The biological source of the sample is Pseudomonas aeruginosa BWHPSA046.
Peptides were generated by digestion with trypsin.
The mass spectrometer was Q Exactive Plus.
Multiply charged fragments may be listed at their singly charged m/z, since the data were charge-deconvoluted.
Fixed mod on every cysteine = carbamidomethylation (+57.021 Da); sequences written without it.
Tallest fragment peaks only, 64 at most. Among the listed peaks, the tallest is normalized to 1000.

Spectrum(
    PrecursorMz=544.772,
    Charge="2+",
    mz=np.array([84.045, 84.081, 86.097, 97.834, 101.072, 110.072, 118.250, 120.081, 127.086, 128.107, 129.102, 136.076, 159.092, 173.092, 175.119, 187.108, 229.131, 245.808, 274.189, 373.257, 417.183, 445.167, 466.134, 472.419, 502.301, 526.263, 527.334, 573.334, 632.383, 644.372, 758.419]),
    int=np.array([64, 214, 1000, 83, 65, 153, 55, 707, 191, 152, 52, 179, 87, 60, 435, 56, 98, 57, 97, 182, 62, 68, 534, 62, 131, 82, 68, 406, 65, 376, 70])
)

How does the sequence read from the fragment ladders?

For precursor m/z 544.772 and charge 2+: neutral mass 1087.529 Da.

y fragments, read from the C-terminus, starting with one water and one proton (19.018):
y1 175.119: +156.101 = R
y2 274.189: +99.070 = V
y3 373.257: +99.068 = V
y4 502.301: +129.044 = E
y5 573.334: +71.033 = A
y6 644.372: +71.038 = A
Step from the final y ion to the whole peptide (MH+): 444.16 = a gap, left open

That gives [gap 444.16]AAEVVR; these steps do not settle the rest.

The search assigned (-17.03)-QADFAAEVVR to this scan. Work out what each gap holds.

Gap 444.16 -> (-17.03)-QADF (444.164)
Its calculated mass is 1087.530 Da, and the precursor gives 1087.529.

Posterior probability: 0.99
Fragment annotation: 84.045 is a1, 101.072 is immonium Q, 120.081 is immonium F, 175.119 is y1, 274.189 is y2, 373.257 is y3, 445.167 is b4, 502.301 is y4, 573.334 is y5, 644.372 is y6